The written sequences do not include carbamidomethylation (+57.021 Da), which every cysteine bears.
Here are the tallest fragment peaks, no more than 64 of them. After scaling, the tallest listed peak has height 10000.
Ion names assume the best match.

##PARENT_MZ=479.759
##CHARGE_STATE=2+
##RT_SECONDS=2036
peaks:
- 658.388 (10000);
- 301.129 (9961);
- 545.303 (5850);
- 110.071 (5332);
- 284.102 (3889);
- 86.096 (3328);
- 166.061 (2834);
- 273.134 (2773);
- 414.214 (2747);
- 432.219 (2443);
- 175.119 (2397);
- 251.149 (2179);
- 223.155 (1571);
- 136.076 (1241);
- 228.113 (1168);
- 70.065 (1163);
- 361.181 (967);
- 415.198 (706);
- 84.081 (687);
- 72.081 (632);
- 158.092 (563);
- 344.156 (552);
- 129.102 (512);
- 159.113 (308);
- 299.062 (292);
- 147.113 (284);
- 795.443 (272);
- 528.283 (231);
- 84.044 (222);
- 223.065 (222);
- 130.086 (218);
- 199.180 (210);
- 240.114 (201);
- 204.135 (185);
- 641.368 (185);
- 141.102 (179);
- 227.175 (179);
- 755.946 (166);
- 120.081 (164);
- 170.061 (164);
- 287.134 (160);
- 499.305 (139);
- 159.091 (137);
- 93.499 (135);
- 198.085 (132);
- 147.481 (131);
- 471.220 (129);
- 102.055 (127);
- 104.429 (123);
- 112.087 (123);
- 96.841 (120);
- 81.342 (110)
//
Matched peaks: 658.39 is y6; 301.13 is b2; 545.30 is y5; 110.07 is immonium H; 86.10 is immonium L/I; 273.13 is a2; 414.21 is b3; 432.22 is y4; 175.12 is y1; 251.15 is HL internal; 223.16 is HL-CO internal; 136.08 is immonium Y; 361.18 is y3; 415.20 is y4-NH3; 158.09 is y1-NH3; 344.16 is y3-NH3; 795.44 is y7; 84.04 is immonium E-H2O; 199.18 is LI-CO internal; 227.18 is LI internal; 287.13 is y2-NH3; 102.06 is immonium E; 112.09 is immonium R-NH3
Possible sequences:
1. YHLIAGER - secure, 99%
Modified residues: none | Matched intensity: 78% | Cleavages seen: 6 of 7 | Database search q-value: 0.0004 | Protein's organism: Helicobacter pylori | Residues whose order the peaks leave open: G6-E7

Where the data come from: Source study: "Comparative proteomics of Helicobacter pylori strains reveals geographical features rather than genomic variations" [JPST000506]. Sample details: organism: Helicobacter pylori. Enzyme used for proteolysis: trypsin.